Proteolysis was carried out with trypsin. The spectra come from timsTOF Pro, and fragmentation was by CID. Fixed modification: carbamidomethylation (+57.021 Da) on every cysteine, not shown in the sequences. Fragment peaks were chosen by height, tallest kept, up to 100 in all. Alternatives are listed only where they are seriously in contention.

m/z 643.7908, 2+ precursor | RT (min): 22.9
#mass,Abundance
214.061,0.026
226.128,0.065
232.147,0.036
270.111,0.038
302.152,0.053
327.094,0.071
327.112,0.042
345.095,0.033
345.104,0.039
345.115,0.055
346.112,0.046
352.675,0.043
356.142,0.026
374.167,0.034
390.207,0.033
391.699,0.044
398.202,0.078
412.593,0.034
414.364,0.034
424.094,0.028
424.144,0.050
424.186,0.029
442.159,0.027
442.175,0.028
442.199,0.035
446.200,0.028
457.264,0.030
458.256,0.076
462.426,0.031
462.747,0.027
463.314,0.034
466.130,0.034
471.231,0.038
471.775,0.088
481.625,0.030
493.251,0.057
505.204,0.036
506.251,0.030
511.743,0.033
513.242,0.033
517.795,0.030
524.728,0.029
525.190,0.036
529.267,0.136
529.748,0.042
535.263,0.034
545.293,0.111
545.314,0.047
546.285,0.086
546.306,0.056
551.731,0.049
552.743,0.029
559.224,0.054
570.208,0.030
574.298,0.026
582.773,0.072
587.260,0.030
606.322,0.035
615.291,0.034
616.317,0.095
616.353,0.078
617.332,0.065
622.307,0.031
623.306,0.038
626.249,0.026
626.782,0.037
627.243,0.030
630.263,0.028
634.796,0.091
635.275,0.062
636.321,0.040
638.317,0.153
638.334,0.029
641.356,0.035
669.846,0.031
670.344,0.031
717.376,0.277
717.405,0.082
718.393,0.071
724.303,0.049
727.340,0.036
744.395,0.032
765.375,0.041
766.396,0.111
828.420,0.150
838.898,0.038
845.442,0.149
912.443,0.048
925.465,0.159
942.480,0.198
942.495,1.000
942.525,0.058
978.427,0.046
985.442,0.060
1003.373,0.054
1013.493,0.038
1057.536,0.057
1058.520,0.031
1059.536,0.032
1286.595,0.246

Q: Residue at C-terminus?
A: Tryptophan, W.

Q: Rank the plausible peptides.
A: NDDPQTASRPW (confidence 99%)

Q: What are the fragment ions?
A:
- 302.152: y2
- 327.094: b3-18
- 345.104: b3
- 424.144: b4-18
- 442.159: b4
- 442.199: internal DPQT
- 458.256: y3
- 462.747: y8-18^2
- 529.267: y9^2
- 545.293: y4
- 570.208: b5
- 616.317: y5
- 634.796: precursor-18^2
- 635.275: precursor-17^2
- 717.376: y6
- 724.303: b7-18
- 828.420: y7-17
- 845.442: y7
- 925.465: y8-17
- 942.480: y8
- 985.442: b9